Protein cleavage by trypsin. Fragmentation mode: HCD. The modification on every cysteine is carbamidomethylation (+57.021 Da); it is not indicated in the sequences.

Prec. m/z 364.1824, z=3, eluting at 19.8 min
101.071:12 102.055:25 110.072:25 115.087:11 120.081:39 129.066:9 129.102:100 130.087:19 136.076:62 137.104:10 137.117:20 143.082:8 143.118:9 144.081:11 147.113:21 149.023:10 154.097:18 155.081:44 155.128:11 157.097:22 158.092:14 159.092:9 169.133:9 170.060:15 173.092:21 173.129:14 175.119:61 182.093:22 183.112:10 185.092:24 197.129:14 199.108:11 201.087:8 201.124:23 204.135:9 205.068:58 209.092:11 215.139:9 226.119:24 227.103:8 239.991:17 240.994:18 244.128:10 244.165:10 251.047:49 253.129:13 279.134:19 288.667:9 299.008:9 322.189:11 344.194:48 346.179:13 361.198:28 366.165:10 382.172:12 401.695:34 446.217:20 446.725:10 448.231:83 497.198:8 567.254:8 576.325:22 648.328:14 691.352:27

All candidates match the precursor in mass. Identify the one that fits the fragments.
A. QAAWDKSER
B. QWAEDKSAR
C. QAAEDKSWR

Choice C (QAAEDKSWR). Tally of matched b and y ions: 2 for A, 1 for B and 8 for C.

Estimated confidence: secure
Identified fragments: 175.119 y1; 361.198 y2; 448.231 y3; 576.325 y4; 288.667 y4 2+; 691.352 y5; 346.179 y5 2+; 446.217 y7 2+; 158.092 y1-NH3; 401.695 y6-H2O 2+; 182.093 b2-H2O; 253.129 b3-H2O; 382.172 b4-H2O; 497.198 b5-H2O; 101.071 a1; 102.055 imm. E; 159.092 imm. W